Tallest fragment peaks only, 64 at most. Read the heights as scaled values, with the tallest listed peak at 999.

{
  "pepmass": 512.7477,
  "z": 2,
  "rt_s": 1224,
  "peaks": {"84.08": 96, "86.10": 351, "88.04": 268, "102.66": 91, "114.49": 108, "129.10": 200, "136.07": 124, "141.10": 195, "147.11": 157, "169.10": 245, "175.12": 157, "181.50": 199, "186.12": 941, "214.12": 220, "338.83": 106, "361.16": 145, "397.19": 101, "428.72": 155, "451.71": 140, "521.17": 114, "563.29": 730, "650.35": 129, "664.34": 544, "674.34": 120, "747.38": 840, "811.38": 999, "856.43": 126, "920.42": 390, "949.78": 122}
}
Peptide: NVM[Oxidation]TPQYR
P(correct): 99%
Close rivals: none close
Elemental formula: C43H69N13O14S | Theoretical neutral mass: 1023.4808 Da | Mass error: +0.1 ppm | Intensity explained: 59% | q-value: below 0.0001 | Protein's organism: Toxoplasma gondii | Neutral mass: 1023.481 Da | Residues whose order the peaks leave open: N1-V2, P5-Y7
Assignments: 175.12: y1; 563.29: y4; 664.34: y5; 811.38: y6; 214.12: b2; 361.16: b3; 747.38: y6-64; 397.19: y6-18^2; 186.12: a2; 136.07: imm Y

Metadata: Sample source (organism): Toxoplasma gondii ME49. Conditions of this sample: strain: ME49; extract: in-gel tryptic digest. The digestion used trypsin. Acquired on Orbitrap Eclipse.